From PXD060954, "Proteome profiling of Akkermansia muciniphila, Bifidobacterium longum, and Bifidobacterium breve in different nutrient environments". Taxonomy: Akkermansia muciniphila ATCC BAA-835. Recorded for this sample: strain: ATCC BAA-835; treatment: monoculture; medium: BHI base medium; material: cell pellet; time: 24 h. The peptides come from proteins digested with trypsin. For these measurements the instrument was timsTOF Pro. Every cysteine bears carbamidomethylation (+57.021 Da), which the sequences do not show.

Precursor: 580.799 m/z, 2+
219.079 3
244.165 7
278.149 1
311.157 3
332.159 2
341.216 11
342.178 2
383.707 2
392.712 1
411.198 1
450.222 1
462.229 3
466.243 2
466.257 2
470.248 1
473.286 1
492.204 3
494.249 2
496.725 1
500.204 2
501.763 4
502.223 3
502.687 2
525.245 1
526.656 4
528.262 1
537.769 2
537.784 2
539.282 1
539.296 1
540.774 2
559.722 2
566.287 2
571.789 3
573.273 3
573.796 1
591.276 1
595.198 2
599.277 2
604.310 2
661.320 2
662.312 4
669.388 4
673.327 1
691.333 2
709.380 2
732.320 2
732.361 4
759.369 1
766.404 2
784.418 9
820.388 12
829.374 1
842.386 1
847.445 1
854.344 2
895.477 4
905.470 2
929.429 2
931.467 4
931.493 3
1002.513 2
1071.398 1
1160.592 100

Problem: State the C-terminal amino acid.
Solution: Lysine, K.

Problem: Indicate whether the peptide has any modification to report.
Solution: Nope.

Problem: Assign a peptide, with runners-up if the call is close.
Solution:
#1 SAAFDKAEPPK	99%

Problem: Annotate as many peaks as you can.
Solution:
244.165 y2
341.216 y3
383.707 y7-H2O²⁺
392.712 y7²⁺
450.222 b9-H2O²⁺
462.229 internal AFDK
466.243 y8²⁺
470.248 y4
492.204 b5
501.763 y9²⁺
571.789 prec-H2O²⁺
669.388 y6
673.327 b7-H2O
691.333 b7
766.404 y7-H2O
784.418 y7
820.388 b8
931.493 y8
1002.513 y9
1160.592 prec